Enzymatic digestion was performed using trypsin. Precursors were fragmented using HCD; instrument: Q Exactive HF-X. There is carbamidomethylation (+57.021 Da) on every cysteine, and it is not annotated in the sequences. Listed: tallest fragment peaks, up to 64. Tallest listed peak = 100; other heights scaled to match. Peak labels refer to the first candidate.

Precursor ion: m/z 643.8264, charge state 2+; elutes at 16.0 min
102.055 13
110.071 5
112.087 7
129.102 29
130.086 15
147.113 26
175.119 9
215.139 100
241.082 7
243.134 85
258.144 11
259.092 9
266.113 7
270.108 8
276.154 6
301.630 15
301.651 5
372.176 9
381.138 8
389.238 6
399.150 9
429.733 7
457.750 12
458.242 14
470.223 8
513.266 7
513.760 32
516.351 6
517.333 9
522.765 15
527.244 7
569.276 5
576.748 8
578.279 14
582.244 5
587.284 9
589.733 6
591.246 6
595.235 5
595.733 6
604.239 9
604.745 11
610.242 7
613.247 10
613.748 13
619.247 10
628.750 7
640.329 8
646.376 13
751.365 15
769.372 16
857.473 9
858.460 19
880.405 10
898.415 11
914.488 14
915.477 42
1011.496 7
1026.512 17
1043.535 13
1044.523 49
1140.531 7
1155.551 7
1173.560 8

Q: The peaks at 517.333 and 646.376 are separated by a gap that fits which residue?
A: Observed difference: 129.043. Matching residue: glutamate (E). Residue mass: 129.043.

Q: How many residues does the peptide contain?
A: It has 11 residues.

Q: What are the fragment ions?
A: 147.11: y1+, 276.15: y2+, 389.24: y3+, 517.33: y4+, 646.38: y5+, 858.46: y7+, 429.73: y7++, 915.48: y8+, 458.24: y8++, 1044.52: y9+, 522.77: y9++, 1173.56: y10+, 587.28: y10++, 243.13: b2+, 372.18: b3+, 898.42: b8+, 1011.50: b9+, 1140.53: b10+, 129.10: y1-H2O+, 130.09: y1-NH3+, 258.14: y2-H2O+, 1026.51: y9-H2O+, 513.76: y9-H2O++, 1155.55: y10-H2O+, 578.28: y10-H2O++, 880.41: b8-H2O+, 215.14: a2+, 241.08: internal-EE-H2O, 259.09: internal-EE, 270.11: internal-GPD, 399.15: internal-EGPD, 470.22: internal-PDEK, 102.06: immonium E

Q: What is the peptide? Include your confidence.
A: LEEGPDEKLEK
Confidence: high
Alternative assignments: -